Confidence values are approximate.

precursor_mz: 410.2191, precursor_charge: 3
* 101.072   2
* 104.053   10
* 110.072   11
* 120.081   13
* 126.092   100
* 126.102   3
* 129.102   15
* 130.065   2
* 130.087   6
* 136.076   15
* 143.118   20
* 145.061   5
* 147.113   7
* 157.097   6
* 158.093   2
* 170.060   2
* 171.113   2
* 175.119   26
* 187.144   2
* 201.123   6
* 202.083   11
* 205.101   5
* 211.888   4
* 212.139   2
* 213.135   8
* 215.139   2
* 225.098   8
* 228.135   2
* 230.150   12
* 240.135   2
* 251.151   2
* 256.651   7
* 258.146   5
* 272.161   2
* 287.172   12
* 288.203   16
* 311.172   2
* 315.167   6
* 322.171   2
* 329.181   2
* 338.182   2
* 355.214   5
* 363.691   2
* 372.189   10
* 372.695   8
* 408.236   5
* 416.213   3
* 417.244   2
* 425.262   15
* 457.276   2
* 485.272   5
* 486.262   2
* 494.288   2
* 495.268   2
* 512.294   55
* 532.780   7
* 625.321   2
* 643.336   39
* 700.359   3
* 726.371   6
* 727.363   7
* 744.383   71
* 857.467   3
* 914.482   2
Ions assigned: {"y1 +R": 175.12, "y2 +L": 288.20, "y3 +H": 425.26, "y3 2+": 213.14, "y4 +S": 512.29, "y4 2+": 256.65, "y5 +M": 643.34, "y5 2+": 322.17, "y6 +T": 744.38, "y6 2+": 372.70, "y7 +I": 857.47, "y8 +G": 914.48, "y9 2+ +G": 486.26, "b1 +(ac)-K": 171.11, "b2 +S": 258.15, "b3 +G": 315.17, "b4 +G": 372.19, "b5 +I": 485.27, "y1-NH3": 158.09, "y3-NH3": 408.24, "y4-H2O": 494.29, "y4-NH3": 495.27, "y5-H2O": 625.32, "y6-H2O": 726.37, "y6-NH3": 727.36, "y6-H2O 2+": 363.69, "b2-H2O": 240.14, "a1": 143.12, "a2": 230.15, "a3": 287.17, "a5": 457.28, "int(SG)": 145.06, "int(IT-CO)": 187.14, "int(SGG)": 202.08, "int(IT)": 215.14, "int(SH)": 225.10, "int(GGI)": 228.14, "int(HL)": 251.15, "int(GIT)": 272.16, "int(GGIT)": 329.18, "int(SHL)": 338.18, "imm. M": 104.05, "imm. H": 110.07}
Suggested sequence: (ac)-KSGGITMSHLR, 80%; or something else, 20%
Precursor neutral mass: 1227.635 Da

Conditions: The sample was taken from Clostridioides difficile 630. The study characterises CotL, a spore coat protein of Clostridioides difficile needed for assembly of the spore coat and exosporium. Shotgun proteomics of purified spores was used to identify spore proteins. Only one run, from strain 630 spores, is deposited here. Proteolysis was carried out with trypsin. MS/MS on Q Exactive HF, fragmentation by HCD.